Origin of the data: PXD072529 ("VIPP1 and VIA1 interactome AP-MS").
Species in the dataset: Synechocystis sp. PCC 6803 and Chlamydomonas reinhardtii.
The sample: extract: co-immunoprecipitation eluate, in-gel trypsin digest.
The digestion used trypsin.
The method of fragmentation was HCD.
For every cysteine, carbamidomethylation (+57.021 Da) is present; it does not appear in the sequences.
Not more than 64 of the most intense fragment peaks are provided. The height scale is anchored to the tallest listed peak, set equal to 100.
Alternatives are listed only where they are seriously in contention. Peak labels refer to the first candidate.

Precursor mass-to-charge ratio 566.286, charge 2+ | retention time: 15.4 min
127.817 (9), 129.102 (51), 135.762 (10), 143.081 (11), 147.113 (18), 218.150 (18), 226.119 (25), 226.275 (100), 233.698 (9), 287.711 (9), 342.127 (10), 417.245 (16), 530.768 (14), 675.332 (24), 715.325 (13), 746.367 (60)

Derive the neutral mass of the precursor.
1130.557 Da, which is the difference m/z − 1.00728 multiplied by 2.

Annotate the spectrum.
{"y1 +K": 147.11, "y2 +A": 218.15, "y4 +AQ": 417.25, "y6 +EE": 675.33, "y7 +A": 746.37, "y10++ +ADK": 530.77, "b2 +AA": 143.08, "b7": 715.33, "y1-H2O": 129.10}

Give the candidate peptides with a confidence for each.
AADKAEEAQAK (firm)

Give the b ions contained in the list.
b2 and b7.